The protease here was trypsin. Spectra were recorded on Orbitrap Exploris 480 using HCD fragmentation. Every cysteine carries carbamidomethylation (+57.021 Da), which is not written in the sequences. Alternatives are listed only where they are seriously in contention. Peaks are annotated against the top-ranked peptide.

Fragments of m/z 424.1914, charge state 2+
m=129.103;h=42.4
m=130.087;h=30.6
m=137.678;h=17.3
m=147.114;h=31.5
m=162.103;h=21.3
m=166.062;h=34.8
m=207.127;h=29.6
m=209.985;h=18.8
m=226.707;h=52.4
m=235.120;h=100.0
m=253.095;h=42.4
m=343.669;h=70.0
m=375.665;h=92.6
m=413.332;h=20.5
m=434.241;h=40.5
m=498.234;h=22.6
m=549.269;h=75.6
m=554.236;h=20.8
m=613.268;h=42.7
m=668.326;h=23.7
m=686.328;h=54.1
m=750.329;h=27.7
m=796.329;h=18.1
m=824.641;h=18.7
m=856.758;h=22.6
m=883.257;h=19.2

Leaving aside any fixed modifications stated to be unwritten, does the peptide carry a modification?
Yes, modified as follows: oxidation on M6.

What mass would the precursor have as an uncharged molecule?
846.368 Da. Working: subtract the proton mass 1.00728 from the m/z, then multiply by 2.

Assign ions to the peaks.
147.114 (y1 +K), 498.234 (y4 +FGM(ox)), 613.268 (y5 +D), 750.329 (y6 +H), 375.665 (y6++), 235.120 (b2 +PH), 554.236 (b5 +DFG), 129.103 (y1-H2O), 130.087 (y1-NH3), 434.241 (y4-CH4SO), 549.269 (y5-CH4SO), 686.328 (y6-CH4SO), 343.669 (y6-CH4SO++), 207.127 (a2), 253.095 (int(HD))

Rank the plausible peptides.
PHDFGM(ox)K (very high, 99%)

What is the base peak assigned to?
The identity of the m/z 235.120 peak is b2: the first 2 residues (PH), charge 1+.

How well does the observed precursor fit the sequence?
The error is -1.4 ppm, given a calculated m/z of 424.1920.

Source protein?
Poly [ADP-ribose] polymerase 1 (PARP1, P09874), residues 741 to 747.

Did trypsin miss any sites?
Missed sites: 0.